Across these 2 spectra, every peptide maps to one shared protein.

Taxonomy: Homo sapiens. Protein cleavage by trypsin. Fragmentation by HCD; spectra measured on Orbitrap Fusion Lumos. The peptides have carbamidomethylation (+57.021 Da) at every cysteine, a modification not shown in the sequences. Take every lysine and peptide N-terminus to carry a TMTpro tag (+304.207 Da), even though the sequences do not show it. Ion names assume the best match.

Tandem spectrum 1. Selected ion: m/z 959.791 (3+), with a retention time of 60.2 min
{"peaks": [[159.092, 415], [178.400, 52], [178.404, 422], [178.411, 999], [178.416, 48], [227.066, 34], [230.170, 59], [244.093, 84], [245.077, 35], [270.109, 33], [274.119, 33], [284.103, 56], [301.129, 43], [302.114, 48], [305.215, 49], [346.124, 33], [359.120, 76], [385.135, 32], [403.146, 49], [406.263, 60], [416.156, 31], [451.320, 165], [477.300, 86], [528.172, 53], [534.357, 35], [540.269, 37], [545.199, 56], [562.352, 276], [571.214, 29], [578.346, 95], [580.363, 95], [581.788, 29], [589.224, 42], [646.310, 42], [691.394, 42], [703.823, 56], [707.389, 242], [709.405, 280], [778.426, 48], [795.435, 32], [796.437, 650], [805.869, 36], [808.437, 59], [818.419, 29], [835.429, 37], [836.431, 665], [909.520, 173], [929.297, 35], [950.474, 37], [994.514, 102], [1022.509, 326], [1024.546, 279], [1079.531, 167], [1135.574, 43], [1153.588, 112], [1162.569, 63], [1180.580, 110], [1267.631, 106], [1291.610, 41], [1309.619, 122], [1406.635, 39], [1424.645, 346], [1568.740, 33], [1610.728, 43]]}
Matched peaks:
mz,ion
836.431,b5
796.437,y4
159.092,immonium W
1424.645,b10
1022.509,b6
709.405,y3
1024.546,y6
562.352,y2-H2O
707.389,b4
909.520,y5
1079.531,b7
451.320,y1
1309.619,b9
1153.588,y7
1180.580,b8
1267.631,y8
994.514,a6
580.363,y2
578.346,b3
477.300,b2
244.093,int(NE)
359.120,int(NED)
1162.569,b8-H2O
406.263,b1
808.437,a5
545.199,int(EDWN)
403.146,int(GTED)
305.215,tag ion
302.114,int(DW)
778.426,y4-H2O
1135.574,y7-H2O
301.129,int(WN)
1610.728,b11
691.394,y3-H2O
1291.610,b9-H2O
1406.635,b10-H2O
245.077,int(ED)
227.066,int(ED-H2O)
274.119,int(DW-CO)
346.124,int(TED)
1568.740,y10
416.156,int(DWN)
818.419,b5-H2O
Candidates:
1. TATEEWGTEDWNEDLSET[Formyl]K: 0.90

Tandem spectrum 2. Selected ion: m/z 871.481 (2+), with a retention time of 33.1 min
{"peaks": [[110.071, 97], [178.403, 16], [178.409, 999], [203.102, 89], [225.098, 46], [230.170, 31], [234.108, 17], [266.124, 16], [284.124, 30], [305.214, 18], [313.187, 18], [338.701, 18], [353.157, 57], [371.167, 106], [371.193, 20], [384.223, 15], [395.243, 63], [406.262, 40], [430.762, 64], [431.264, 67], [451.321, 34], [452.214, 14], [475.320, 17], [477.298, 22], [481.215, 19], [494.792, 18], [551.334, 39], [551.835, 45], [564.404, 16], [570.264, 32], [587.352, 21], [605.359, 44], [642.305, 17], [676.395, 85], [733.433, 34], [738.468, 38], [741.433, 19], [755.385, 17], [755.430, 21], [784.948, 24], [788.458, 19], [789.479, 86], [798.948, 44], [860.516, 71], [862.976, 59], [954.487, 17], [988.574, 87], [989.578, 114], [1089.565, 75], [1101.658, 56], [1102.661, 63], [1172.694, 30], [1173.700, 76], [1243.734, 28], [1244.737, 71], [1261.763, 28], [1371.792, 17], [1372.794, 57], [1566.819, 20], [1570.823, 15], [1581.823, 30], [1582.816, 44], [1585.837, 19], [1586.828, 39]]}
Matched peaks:
mz,ion
371.167,y3
110.071,immonium H
988.574,b7
789.479,b5
676.395,b4
860.516,b6
1102.661,b8 M+1
353.157,y3-H2O
1101.658,b8
605.359,b3
406.262,b1
570.264,y5
1172.694,b9
1243.734,b10
477.298,b2
587.352,b3-H2O
481.215,y4-H2O
305.214,tag ion
313.187,int(QAL)
234.108,y2
1371.792,b11
384.223,int(AQAL)
Candidates:
1. TAQALAQLAAQHSQ: 0.99

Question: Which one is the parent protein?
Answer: Ubiquitin-associated protein 2-like (UBAP2L, Q14157).

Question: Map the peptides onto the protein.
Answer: TATEEWGTEDWNEDLSETK (239-257), TAQALAQLAAQHSQ (368-381).

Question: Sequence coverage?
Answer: They account for 33 of the protein's 1087 residues (3%).